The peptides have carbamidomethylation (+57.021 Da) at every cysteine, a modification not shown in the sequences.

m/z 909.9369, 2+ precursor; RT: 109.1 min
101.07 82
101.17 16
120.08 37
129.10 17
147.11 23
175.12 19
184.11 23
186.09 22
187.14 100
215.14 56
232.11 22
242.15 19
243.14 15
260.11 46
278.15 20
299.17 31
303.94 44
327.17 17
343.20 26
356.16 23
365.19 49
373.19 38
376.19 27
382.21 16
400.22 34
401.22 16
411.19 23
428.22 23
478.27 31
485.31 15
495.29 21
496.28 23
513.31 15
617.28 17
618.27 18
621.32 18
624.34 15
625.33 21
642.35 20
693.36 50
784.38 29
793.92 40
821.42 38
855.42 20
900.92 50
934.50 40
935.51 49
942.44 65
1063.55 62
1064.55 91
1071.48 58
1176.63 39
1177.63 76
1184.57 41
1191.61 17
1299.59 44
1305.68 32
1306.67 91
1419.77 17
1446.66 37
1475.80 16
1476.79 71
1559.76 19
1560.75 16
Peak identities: a1 101.07, Imm-F 120.08, y1 175.12, a2 232.11, b2 260.11, b3-NH3 356.16, b3 373.19, int(LFD) 376.19, y7++ 428.22, b5-H2O 617.28, y5 621.32, y6 784.38, y7 855.42, precursor-H2O++ 900.92, y8 942.44, y9 1071.48, y10 1184.57, y11 1299.59, y12 1446.66, y13 1559.76
Peptide matches:
- QMLFDLESAYNAFNR (prob. 90%)
Precursor mass error: +10.2 ppm; Share of listed intensity explained: 32%; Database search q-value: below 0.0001; Source protein: Vacuolar protein sorting-associated protein 28 homolog (Vps28, Q9D1C8); Residues: 203-217; Taxon: Mus musculus; Neutral mass: 1817.859 Da
Likely co-fragmented peptide: TLQGLEIELQSQLSMK/2 at m/z 909.49, with y1 147.11, b2 215.14, y2 278.15, b3 343.20, y3 365.19, b4 400.22, y4 478.27, b5 513.31, b6 642.35, y6 693.36, y7 821.42, y8 934.50, y9 1063.55, y10 1176.63, y11 1305.68

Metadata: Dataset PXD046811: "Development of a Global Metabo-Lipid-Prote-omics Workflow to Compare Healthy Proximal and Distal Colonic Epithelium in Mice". Derived from Mus musculus. Conditions of this sample: genotype: wild type; health: healthy. The enzyme used for digestion was trypsin. Acquisition details: instrument Q Exactive HF-X, fragmentation HCD.